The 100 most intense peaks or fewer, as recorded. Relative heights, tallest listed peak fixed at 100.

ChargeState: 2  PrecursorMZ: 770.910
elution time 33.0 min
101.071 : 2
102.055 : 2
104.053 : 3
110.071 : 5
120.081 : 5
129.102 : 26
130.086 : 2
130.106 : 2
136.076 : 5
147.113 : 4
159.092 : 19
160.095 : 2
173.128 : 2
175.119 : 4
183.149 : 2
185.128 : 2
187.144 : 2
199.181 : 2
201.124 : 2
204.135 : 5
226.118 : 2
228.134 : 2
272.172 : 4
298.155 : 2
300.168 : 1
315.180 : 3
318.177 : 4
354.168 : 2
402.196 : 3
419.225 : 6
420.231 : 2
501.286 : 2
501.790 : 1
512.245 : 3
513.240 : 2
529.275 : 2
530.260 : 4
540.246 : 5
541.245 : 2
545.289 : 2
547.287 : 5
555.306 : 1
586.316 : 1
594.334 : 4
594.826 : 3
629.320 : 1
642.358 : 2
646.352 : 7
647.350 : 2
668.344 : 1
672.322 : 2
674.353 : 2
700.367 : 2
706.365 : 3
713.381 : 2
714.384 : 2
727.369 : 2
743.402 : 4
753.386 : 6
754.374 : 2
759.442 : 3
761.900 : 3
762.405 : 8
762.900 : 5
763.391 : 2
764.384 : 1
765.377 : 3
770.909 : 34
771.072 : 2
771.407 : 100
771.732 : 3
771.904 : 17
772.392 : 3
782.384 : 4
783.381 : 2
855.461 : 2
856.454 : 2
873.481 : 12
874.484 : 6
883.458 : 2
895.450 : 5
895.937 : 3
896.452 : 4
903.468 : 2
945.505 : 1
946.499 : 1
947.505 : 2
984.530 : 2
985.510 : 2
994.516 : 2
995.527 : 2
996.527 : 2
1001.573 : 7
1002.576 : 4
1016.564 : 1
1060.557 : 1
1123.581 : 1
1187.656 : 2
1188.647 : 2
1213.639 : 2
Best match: [Gln->pyro-Glu]-QEIWKNIVQTNGK
Probability: 99%
Elemental formula: C69H109N19O21
Monoisotopic mass: 1539.8045 Da
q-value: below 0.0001
Source protein: Uncharacterized protein (Amuc_1099, B2UR40)
Species: Akkermansia muciniphila
Precursor neutral mass: 1539.805 Da
Labelled peaks: precursor++ (770.909) | y1-H2O (129.102) | immonium W (159.092) | y8 (873.481) | precursor-NH3++ (762.405) | y9 (1001.573) | y6 (646.352) | y4 (419.225) | y8 13C (874.484) | y5 (547.287) | y2 (204.135) | precursor-NH3++ 13C (762.900) | b4 (540.246) | y3 (318.177) | b6 (782.384) | y5-NH3 (530.260) | y9 13C (1002.576) | y10++ (594.334) | y1 (147.113) | y7 (759.442) | int(WK) (315.180) | precursor-H2O++ (761.900) | y4-NH3 (402.196) | y8-NH3 (856.454) | y6 13C (647.350) | y1-H2O 13C (130.106) | b4 13C (541.245) | b6 13C (783.381) | immonium Q (101.071) | y11-NH3++ (642.358) | y9++ (501.286) | y8-H2O (855.461) | immonium W 13C (160.095) | b3 (354.168) | immonium E (102.055) | int(NI) (228.134) | y1-NH3 (130.086) | y5-H2O (529.275) | y10 (1187.656) | y4 13C (420.231) | b6-H2O (764.384) | y6-NH3 (629.320) | y3-H2O (300.168) | b5 (668.344) | y9++ 13C (501.790)

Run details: The analysed material came from Akkermansia muciniphila ATCC BAA-835. Recorded for this sample: strain: MucT (ATCC BAA-835); material: cells; medium: basal medium; treatment: vehicle control; time: 12 h. Protein cleavage by trypsin. Mass spectrometer: Orbitrap Exploris 480. Fragmentation method: HCD.